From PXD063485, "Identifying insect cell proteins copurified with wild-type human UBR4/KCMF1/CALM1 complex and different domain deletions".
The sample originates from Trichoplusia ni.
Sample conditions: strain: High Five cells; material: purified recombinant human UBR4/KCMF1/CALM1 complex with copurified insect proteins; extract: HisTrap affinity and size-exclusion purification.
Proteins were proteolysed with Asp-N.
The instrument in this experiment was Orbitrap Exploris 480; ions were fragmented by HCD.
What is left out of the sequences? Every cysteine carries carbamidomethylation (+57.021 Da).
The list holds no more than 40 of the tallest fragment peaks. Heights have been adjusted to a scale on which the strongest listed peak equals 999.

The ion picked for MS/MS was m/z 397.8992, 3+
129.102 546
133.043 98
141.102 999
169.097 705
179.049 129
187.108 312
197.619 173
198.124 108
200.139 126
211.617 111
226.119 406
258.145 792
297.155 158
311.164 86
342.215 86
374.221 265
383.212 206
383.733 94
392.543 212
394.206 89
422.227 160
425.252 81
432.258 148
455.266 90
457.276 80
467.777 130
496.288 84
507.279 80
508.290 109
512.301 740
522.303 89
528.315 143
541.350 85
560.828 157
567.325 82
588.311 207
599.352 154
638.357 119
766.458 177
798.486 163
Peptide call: APPQAKAAAKPAA (confident)
Bonds covered: 7 of 12 | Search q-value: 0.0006 | Protein match: Large ribosomal subunit protein eL6 (LOC113503104, A0A7E5WJ27) | Position in protein: 2-14 | Precursor neutral mass: 1190.676 Da | Termini: one end was not made by the enzyme
Matched peaks:
| m/z | ion |
|---|---|
| 141.102 | a2 |
| 169.097 | b2 |
| 198.124 | internal PQ-CO |
| 200.139 | internal AK |
| 226.119 | internal PQ |
| 258.145 | y3 |
| 297.155 | internal PQA |
| 342.215 | internal AKAA |
| 374.221 | y12 3+ |
| 394.206 | b4 |
| 425.252 | internal PQAK |
| 455.266 | y10-NH3 2+ |
| 457.276 | y5 |
| 467.777 | b10 2+ |
| 496.288 | internal PQAKA |
| 512.301 | y11 2+ |
| 522.303 | internal PPQAK |
| 528.315 | y6 |
| 560.828 | y12 2+ |
| 567.325 | internal PQAKAA |
| 599.352 | y7 |
| 798.486 | y9 |